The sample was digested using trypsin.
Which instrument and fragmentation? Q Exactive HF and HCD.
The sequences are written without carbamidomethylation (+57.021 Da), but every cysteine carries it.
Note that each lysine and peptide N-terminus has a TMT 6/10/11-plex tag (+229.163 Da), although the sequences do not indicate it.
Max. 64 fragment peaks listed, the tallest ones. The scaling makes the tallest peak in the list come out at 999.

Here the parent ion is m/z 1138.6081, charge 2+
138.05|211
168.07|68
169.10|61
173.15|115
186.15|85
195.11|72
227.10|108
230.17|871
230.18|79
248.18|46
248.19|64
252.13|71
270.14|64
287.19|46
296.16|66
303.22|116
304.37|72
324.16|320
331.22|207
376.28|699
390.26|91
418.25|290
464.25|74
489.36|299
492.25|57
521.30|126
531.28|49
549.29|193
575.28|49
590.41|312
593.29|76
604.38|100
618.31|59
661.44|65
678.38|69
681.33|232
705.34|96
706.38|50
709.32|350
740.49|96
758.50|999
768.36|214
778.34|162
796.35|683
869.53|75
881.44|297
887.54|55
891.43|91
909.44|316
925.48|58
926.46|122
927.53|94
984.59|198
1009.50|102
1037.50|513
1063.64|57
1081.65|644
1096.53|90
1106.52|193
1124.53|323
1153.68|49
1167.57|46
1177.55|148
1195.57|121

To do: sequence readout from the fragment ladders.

From precursor m/z 1138.6081 and charge 2+, the neutral mass comes to 2275.202 Da.

y ions in order from the C-terminus, measured from water plus a proton (19.018):
y1 376.28: +357.26 = K(+229.16)
y2 489.36: +113.08 = L/I
y3 590.41: +101.05 = T
y4 661.44: +71.03 = A
y5 758.50: +97.06 = P
y6 887.54: +129.04 = E
y7 984.59: +97.05 = P
y8 1081.65: +97.06 = P
From the last y ion up to MH+: 1194.56 = unidentified residues

b-ion series, N-terminus onward, starting at 1.007 (a proton):
b1 331.22: +330.21 = T with the terminal +229.16
b2 418.25: +87.03 = S
b3 549.29: +131.04 = M
b4 709.32: +160.03 = C(+57.02)
b5 796.35: +87.03 = S
b6 909.44: +113.09 = L/I
b7 1037.50: +128.06 = Q
b8 1124.53: +87.03 = S
b9 1195.57: +71.04 = A

Assigned peptide TSMCSIQSAPPEPATLK, theoretical mass 2275.196 Da. The masses do not tell L from I, so that choice is not read from the ladders.

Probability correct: 0.99
Marked peaks:
| m/z | ion |
|---|---|
| 758.50 | y5 |
| 230.17 | cleaved tag |
| 376.28 | y1 |
| 796.35 | b5 |
| 1081.65 | y8 |
| 1037.50 | b7 |
| 709.32 | b4 |
| 1124.53 | b8 |
| 324.16 | internal PPE |
| 909.44 | b6 |
| 590.41 | y3 |
| 489.36 | y2 |
| 881.44 | a6 |
| 418.25 | b2 |
| 681.33 | a4 |
| 768.36 | a5 |
| 331.22 | b1 |
| 984.59 | y7 |
| 1106.52 | b8-H2O |
| 549.29 | b3 |
| 778.34 | b5-H2O |
| 1177.55 | b9-H2O |
| 521.30 | a3 |
| 1195.57 | b9 |
| 303.22 | a1 |
| 227.10 | internal PE |
| 1009.50 | a7 |
| 740.49 | y5-H2O |
| 891.43 | b6-H2O |
| 390.26 | a2 |
| 1096.53 | a8 |
| 593.29 | internal PPEPAT |
| 869.53 | y6-H2O |
| 195.11 | internal PP |
| 252.13 | internal PAT-H2O |
| 661.44 | y4 |
| 270.14 | internal PAT |
| 169.10 | internal AP |
| 492.25 | internal PPEPA |
| 1063.64 | y8-H2O |
| 887.54 | y6 |
| 531.28 | b3-H2O |
| 1167.57 | a9 |